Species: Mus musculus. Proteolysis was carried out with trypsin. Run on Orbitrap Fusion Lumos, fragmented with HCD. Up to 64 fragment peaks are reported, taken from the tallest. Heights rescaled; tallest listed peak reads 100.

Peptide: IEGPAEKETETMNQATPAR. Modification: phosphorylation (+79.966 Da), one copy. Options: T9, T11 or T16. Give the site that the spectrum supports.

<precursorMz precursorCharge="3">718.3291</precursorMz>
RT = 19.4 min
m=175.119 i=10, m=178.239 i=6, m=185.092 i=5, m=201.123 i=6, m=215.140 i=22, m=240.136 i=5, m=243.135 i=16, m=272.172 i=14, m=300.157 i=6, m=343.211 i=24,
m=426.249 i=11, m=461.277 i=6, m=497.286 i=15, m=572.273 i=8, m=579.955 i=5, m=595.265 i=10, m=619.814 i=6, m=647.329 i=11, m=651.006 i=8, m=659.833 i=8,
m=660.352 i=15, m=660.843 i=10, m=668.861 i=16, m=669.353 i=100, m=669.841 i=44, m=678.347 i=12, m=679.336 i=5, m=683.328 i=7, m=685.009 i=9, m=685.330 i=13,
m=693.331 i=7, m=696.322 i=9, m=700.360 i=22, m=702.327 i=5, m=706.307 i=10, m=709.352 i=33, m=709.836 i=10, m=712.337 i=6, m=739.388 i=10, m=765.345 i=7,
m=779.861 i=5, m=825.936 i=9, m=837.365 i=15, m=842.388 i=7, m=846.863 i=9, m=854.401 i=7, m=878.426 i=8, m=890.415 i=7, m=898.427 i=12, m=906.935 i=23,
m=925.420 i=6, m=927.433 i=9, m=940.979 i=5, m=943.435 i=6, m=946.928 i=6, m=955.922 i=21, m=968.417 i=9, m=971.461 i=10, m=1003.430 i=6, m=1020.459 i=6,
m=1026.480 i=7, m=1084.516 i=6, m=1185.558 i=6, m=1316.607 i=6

T16 bears the modification, and the peptide is IEGPAEKETETMNQAT(ph)PAR. Ion(s) y5+ at 595.265, y7+ at 837.365 and y8+ at 968.417: match for T16, no match for T11. The site that agrees with y5+ at 595.265, y7+ at 837.365 and y8+ at 968.417 is T16 and not T9.

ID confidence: 99%
Annotated peaks:
* 175.119 = y1+
* 343.211 = y3+
* 595.265 = y5+
* 837.365 = y7+
* 968.417 = y8+
* 955.922 = y17++
* 1020.459 = y18++
* 243.135 = b2+
* 300.157 = b3+
* 1084.516 = b10+
* 1185.558 = b11+
* 1316.607 = b12+
* 779.861 = b14++
* 426.249 = y4-H3PO4+
* 497.286 = y5-H3PO4+
* 739.388 = y7-H3PO4+
* 878.426 = y16-H3PO4++
* 906.935 = y17-H3PO4++
* 946.928 = y17-H2O++
* 215.140 = a2+